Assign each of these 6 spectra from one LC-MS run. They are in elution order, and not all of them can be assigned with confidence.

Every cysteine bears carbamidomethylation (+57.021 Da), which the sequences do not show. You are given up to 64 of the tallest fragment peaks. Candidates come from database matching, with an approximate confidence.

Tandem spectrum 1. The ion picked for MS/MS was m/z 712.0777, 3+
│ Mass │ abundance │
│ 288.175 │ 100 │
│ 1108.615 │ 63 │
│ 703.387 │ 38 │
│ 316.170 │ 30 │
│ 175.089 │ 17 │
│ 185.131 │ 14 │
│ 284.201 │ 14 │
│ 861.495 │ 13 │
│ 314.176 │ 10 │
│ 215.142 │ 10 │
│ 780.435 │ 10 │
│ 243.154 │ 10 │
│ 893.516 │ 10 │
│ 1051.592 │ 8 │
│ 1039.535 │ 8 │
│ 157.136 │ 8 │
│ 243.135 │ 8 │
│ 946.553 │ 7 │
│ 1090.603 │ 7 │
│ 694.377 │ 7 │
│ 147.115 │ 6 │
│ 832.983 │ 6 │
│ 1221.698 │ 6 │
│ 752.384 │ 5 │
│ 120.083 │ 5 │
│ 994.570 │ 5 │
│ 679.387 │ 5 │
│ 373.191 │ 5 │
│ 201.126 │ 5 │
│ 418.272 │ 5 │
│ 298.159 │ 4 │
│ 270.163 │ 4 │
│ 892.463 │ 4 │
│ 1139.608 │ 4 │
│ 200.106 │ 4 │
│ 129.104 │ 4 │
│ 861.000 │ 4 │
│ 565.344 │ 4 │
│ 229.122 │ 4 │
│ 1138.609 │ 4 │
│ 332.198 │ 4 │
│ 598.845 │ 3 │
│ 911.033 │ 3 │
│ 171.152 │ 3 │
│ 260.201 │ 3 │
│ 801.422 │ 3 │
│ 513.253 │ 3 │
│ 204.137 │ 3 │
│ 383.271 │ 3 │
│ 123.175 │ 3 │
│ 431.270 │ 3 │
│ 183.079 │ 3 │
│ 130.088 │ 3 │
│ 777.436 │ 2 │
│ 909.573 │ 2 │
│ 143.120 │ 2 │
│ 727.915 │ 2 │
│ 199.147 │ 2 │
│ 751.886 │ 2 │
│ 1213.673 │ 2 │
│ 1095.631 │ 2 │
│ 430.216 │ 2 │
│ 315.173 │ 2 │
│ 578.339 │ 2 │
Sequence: LEAVGPILQGLNKPVN(deam)DLSR
Estimated confidence: 65%
Alternatives: LEAVGPILQGLN(deam)KPVNDLSR 5%
Annotated peaks for the first candidate: {"801.42": "y7", "1213.67": "y11", "727.92": "y13++", "832.98": "y15++", "861.50": "y16++", "911.03": "y17++", "946.55": "y18++", "243.14": "b2", "314.18": "b3", "215.14": "a2"}

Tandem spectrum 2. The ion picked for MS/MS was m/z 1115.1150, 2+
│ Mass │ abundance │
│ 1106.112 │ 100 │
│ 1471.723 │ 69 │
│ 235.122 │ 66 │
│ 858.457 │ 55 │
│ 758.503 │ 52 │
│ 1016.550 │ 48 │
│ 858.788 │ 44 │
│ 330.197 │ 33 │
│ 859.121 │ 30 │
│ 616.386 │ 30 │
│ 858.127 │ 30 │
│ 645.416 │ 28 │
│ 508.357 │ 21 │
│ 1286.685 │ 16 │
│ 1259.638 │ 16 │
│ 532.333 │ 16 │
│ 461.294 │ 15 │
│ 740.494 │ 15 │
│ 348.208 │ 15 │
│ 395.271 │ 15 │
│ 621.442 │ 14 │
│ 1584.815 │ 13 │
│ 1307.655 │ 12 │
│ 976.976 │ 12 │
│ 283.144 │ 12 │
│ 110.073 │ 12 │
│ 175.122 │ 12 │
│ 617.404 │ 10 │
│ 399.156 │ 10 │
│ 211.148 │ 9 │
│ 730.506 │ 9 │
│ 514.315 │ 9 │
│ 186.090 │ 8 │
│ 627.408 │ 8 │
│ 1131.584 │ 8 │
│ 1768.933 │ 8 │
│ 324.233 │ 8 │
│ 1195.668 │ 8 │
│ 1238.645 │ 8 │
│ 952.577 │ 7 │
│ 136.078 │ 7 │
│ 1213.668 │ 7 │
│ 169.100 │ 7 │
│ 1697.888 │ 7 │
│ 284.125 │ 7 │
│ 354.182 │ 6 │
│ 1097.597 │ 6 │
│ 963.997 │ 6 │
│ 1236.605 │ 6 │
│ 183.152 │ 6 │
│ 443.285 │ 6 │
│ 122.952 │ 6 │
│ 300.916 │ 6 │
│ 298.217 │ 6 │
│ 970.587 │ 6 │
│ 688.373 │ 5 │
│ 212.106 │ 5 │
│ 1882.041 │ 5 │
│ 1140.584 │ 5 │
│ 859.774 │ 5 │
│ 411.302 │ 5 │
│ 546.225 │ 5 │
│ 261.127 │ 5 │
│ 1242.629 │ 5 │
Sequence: HPIIALLPDQN(deam)GVEDLGGTLR
Estimated confidence: 99%
Annotated peaks: {"175.12": "y1", "616.39": "y6", "1016.55": "y10", "1131.58": "y11", "1259.64": "y12", "1471.72": "y14", "1584.82": "y15", "1697.89": "y16", "1768.93": "y17", "235.12": "b2", "348.21": "b3", "461.29": "b4", "532.33": "b5", "645.42": "b6", "758.50": "b7", "970.59": "b9", "1213.67": "b11", "330.20": "b3-H2O", "443.29": "b4-H2O", "627.41": "b6-H2O", "740.49": "b7-H2O", "952.58": "b9-H2O", "1195.67": "b11-H2O", "730.51": "a7", "1106.11": "precursor-H2O++", "183.15": "int(PI-CO)", "211.15": "int(PI)", "298.22": "int(IIA)", "324.23": "int(PII)", "395.27": "int(PIIA)", "411.30": "int(IIAL)", "508.36": "int(PIIAL)", "621.44": "int(PIIALL)", "110.07": "immonium H"}

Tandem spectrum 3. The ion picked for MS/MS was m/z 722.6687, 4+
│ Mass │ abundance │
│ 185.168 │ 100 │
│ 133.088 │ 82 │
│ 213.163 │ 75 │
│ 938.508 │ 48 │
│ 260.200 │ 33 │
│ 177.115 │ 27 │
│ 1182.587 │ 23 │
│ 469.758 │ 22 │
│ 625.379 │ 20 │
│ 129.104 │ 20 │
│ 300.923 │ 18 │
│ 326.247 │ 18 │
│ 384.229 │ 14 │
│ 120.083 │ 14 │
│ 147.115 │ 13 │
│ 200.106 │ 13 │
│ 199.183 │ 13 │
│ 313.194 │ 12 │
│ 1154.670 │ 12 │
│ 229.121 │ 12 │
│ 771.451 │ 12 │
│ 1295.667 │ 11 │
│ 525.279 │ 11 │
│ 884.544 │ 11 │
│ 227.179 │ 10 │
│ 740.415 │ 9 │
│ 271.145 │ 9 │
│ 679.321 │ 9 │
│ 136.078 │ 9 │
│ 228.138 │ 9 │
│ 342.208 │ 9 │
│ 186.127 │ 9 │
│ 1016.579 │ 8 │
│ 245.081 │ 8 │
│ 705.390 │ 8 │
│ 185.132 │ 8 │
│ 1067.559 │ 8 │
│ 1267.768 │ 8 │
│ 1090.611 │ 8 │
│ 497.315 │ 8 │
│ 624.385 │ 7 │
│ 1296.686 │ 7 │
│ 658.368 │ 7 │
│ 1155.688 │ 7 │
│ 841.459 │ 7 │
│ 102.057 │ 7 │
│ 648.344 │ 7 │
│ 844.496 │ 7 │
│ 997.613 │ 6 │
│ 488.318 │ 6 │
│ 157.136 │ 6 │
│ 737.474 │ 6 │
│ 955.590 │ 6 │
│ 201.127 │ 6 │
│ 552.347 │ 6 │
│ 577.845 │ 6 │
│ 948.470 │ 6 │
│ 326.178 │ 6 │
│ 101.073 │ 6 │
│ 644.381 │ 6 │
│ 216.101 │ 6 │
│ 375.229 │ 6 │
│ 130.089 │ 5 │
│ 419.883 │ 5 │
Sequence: VLLAQALFGKPDILLLDEPTN(deam)HLDLK
Estimated confidence: 90%
Annotated peaks: {"147.12": "y1", "260.20": "y2", "375.23": "y3", "488.32": "y4", "625.38": "y5", "313.19": "y5++", "841.46": "y7", "938.51": "y8", "469.76": "y8++", "1067.56": "y9", "1182.59": "y10", "1295.67": "y11", "213.16": "b2", "326.25": "b3", "129.10": "y1-H2O", "130.09": "y1-NH3", "525.28": "y9-H2O++", "185.17": "a2", "157.14": "int(LA-CO)", "185.13": "int(LA)", "186.13": "int(GK)", "199.18": "int(LL-CO)", "200.11": "int(AQ)", "201.13": "int(DI-CO)", "227.18": "int(LL)", "229.12": "int(DI)", "245.08": "int(DE)", "271.15": "int(AQA)", "326.18": "int(PDI)", "342.21": "int(DIL)", "384.23": "int(LAQA)", "552.35": "int(PDILL)", "101.07": "immonium Q", "102.06": "immonium E", "120.08": "immonium F"}

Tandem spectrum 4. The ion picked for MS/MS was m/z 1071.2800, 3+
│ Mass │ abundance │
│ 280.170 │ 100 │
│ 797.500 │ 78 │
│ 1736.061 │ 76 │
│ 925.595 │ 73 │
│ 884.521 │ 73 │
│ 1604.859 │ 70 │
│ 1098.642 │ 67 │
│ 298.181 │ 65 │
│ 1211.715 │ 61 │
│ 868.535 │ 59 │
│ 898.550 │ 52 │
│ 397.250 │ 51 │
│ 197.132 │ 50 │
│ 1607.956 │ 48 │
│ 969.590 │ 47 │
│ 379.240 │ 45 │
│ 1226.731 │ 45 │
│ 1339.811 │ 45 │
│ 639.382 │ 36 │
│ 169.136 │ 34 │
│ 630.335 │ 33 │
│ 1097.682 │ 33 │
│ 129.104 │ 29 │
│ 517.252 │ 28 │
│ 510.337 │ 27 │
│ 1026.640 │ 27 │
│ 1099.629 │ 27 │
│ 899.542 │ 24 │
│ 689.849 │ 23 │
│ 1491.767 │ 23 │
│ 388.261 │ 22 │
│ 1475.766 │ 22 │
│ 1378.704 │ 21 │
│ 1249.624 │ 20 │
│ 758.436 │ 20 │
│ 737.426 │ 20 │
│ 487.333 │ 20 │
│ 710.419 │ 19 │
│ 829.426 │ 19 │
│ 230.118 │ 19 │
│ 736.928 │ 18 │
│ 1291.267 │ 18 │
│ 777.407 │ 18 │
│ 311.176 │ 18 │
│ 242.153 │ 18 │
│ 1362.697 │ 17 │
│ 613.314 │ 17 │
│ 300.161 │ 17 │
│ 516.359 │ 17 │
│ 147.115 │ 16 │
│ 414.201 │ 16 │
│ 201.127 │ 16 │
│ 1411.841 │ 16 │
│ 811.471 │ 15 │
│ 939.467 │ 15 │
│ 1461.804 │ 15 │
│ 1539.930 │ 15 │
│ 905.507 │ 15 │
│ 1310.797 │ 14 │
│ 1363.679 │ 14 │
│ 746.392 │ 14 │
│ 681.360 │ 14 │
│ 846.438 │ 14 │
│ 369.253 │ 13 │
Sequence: VGMTQIFTANGELIPVTVIEATPNVVLQKK with an M+1 precursor
Estimated confidence: 85%
Annotated peaks: {"147.12": "y1", "516.36": "y4", "925.60": "y8", "1026.64": "y9", "1097.68": "y10", "1226.73": "y11", "1339.81": "y12", "1539.93": "y14", "1736.06": "y16", "868.54": "y16++", "1291.27": "y24++", "1411.84": "y26++", "517.25": "b5", "630.34": "b6", "777.41": "b7", "1249.62": "b12", "1362.70": "b13", "1475.77": "b14", "613.31": "b6-NH3", "129.10": "a2", "280.17": "int(PVT-H2O)", "298.18": "int(PVT)", "300.16": "int(GEL)", "311.18": "int(PNV)", "397.25": "int(PVTV)", "414.20": "int(NGEL)", "510.34": "int(PVTVI)", "639.38": "int(PVTVIE)"}

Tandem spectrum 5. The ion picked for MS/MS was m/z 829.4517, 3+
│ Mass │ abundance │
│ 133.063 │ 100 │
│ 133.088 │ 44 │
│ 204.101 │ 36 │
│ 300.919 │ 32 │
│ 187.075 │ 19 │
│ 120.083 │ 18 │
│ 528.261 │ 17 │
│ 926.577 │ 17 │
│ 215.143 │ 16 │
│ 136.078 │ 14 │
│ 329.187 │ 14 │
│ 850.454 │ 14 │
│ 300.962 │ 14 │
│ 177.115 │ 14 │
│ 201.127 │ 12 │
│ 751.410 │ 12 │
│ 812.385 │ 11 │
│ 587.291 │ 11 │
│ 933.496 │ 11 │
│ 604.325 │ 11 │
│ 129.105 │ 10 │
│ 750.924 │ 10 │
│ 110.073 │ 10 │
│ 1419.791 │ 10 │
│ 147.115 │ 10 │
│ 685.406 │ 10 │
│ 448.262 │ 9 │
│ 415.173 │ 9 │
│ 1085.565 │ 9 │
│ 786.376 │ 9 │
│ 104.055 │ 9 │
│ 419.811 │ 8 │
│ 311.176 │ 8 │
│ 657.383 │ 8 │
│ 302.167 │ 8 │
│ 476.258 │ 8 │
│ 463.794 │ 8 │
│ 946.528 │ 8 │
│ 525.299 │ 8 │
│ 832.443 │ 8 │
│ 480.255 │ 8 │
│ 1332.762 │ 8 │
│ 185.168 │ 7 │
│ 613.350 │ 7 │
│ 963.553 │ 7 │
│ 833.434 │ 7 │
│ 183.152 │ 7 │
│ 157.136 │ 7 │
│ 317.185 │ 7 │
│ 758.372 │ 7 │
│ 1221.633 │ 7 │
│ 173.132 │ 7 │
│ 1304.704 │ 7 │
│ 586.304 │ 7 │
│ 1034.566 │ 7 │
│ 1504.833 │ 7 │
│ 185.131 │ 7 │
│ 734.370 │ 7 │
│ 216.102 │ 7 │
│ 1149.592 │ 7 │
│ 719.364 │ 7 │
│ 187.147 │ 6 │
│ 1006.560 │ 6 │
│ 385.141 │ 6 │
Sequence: LTNFGAFVTVNGVDGLVHISQLAN
Estimated confidence: 90%
Annotated peaks: {"133.06": "y1", "204.10": "y2", "317.19": "y3", "215.14": "b2", "329.19": "b3", "476.26": "b4", "604.33": "b6", "850.45": "b8", "1221.63": "b12", "187.08": "y2-NH3", "1034.57": "y10-NH3", "1149.59": "y11-NH3", "1304.70": "y13-H2O", "311.18": "b3-H2O", "586.30": "b6-H2O", "587.29": "b6-NH3", "734.37": "b7-NH3", "832.44": "b8-H2O", "833.43": "b8-NH3", "933.50": "b9-H2O", "187.15": "a2", "448.26": "a4", "157.14": "int(LA-CO)", "173.13": "int(VT-CO)", "185.13": "int(LA)", "201.13": "int(VT)", "216.10": "int(TN)", "110.07": "immonium H", "120.08": "immonium F"}

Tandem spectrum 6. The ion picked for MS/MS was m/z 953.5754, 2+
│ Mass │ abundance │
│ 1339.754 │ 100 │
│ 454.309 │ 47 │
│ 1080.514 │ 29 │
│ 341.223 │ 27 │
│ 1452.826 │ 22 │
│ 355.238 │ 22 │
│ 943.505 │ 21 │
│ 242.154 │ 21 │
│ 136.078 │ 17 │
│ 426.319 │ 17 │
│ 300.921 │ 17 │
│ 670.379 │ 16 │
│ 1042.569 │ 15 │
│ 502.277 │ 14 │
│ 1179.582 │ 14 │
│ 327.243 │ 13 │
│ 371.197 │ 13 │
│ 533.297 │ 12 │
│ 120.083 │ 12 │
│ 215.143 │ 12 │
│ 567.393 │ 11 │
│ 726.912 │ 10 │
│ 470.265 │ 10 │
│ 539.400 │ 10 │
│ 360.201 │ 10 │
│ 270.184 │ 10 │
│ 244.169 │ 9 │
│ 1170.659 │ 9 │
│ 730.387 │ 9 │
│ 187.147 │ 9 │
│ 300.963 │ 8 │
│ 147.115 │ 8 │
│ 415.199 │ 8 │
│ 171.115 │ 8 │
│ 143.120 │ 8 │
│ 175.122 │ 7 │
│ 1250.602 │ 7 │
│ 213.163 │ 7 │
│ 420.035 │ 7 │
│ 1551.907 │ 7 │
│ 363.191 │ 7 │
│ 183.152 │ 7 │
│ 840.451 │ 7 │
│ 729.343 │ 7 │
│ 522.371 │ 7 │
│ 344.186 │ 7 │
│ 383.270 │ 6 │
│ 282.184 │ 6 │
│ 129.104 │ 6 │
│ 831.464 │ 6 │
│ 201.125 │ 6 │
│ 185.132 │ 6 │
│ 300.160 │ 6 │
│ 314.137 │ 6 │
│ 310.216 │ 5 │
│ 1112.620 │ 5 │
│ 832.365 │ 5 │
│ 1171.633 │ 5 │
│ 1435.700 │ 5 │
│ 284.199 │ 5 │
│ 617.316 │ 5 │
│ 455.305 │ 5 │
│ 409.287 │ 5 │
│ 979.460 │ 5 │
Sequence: AIGLVLPSLVGK(fo)LDGAAQR
Estimated confidence: 85%
Annotated peaks: {"175.12": "y1", "502.28": "y5", "617.32": "y6", "730.39": "y7", "943.51": "y9", "1042.57": "y10", "1339.75": "y13", "670.38": "y13++", "1452.83": "y14", "726.91": "y14++", "1551.91": "y15", "185.13": "b2", "242.15": "b3", "355.24": "b4", "454.31": "b5", "567.39": "b6", "327.24": "a4", "539.40": "a6", "143.12": "int(IG-CO)", "171.12": "int(IG)", "201.13": "int(SL)", "213.16": "int(LV)", "270.18": "int(K(fo)L)", "284.20": "int(IGL)", "310.22": "int(VLP)", "383.27": "int(IGLV)"}

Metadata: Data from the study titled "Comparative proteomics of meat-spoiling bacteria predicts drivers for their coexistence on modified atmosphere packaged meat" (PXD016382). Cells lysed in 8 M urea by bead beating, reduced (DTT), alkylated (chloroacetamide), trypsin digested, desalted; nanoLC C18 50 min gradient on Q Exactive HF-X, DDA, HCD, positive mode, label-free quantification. The sample: material: bacterial cells; medium: meat simulation medium; time: exponential growth phase. Proteins were subjected to digestion with trypsin. Fragmentation was carried out by HCD, with Q Exactive HF-X as the instrument.